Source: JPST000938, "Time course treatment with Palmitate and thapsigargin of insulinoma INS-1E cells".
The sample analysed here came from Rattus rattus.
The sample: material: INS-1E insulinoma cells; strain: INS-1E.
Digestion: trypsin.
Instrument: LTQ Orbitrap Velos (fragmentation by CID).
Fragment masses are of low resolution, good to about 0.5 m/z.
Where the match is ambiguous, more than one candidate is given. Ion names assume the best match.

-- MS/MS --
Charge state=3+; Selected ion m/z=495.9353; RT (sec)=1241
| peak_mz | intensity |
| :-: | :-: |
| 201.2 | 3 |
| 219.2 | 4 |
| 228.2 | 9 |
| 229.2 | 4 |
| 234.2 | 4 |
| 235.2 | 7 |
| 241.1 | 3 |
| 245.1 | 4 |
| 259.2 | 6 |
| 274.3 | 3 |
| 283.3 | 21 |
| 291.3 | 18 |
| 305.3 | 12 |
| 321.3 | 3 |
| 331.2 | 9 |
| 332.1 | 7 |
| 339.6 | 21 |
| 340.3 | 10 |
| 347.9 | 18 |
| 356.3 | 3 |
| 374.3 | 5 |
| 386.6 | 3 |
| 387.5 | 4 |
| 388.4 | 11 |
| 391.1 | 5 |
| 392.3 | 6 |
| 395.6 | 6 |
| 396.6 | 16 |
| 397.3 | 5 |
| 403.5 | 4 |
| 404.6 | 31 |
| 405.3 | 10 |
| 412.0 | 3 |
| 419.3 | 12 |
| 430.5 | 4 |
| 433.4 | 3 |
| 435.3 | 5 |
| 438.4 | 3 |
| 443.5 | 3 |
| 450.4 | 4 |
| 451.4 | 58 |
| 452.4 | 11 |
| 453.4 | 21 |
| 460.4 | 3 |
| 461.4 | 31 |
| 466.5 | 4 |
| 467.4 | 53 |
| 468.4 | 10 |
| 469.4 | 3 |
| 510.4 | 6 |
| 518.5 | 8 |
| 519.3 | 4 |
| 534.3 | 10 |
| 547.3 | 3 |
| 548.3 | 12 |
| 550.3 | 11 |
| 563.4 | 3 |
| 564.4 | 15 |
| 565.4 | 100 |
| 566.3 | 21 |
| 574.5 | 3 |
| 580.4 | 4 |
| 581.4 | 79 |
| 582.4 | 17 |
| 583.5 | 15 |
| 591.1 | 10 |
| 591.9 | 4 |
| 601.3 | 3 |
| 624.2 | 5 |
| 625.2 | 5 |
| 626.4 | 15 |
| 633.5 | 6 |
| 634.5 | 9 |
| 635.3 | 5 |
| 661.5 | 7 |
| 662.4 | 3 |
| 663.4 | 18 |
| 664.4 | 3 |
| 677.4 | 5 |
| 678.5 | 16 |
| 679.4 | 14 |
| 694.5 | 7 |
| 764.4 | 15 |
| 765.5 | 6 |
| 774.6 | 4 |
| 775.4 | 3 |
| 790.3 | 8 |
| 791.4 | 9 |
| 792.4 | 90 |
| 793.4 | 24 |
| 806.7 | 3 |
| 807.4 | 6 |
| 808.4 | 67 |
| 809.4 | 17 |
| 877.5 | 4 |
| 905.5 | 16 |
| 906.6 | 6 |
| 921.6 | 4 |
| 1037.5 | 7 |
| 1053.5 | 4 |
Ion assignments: 451.4 y1 +K[iTRAQ8plex], 792.4 y4 +PED, 921.6 y5 +E, 461.4 y5^2, 565.4 b2 +[iTRAQ8plex]-YP, 694.5 b3 +E, 791.4 b4 +P, 547.3 b2-H2O, 396.6 y4^2 or b4^2, 452.4 y1 M+1, 793.4 y4 M+1
Possible sequences: {"[iTRAQ8plex]-YPEPEDK[iTRAQ8plex]": 0.80, "anything else": 0.20}
Observed mass: 1484.784 Da